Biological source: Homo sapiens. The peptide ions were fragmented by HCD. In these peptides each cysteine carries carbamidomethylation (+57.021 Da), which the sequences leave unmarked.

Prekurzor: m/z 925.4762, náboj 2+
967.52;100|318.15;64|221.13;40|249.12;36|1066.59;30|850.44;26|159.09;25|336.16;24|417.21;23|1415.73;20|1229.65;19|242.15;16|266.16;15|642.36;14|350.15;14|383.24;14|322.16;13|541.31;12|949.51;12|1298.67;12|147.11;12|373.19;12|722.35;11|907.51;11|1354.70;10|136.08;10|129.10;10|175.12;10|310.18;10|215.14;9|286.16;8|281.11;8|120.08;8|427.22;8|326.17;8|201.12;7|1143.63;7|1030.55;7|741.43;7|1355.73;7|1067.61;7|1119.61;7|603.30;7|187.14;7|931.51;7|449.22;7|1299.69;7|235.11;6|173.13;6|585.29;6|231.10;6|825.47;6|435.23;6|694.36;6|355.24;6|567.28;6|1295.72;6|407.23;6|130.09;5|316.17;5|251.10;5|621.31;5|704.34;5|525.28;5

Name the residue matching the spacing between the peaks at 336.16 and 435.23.
The gap comes to 99.07. The residue that fits is valine (V), residue mass 99.07.

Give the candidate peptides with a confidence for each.
TFSVWYVPEVTGTHKV (very high)

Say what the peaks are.
383.24 -> y3; 541.31 -> y5; 642.36 -> y6; 741.43 -> y7; 967.52 -> y9; 1066.59 -> y10; 1229.65 -> y11; 1415.73 -> y12; 249.12 -> b2; 336.16 -> b3; 435.23 -> b4; 621.31 -> b5; 949.51 -> y9-H2O; 525.28 -> y10-NH3 2+; 318.15 -> b3-H2O; 417.21 -> b4-H2O; 603.30 -> b5-H2O; 221.13 -> a2; 407.23 -> a4; 173.13 -> internal VT-CO; 201.12 -> internal VT; 235.11 -> internal FS; 266.16 -> internal HK; 286.16 -> internal VW; 322.16 -> internal WY-CO; 326.17 -> internal VPE; 350.15 -> internal WY; 373.19 -> internal SVW; 427.22 -> internal PEVT; 449.22 -> internal VWY; 585.29 -> internal PEVTGT; 120.08 -> immonium F; 136.08 -> immonium Y; 159.09 -> immonium W

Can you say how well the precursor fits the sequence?
The error is -1.7 ppm, given a calculated m/z of 925.4778.

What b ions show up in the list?
b2, b3, b4 and b5.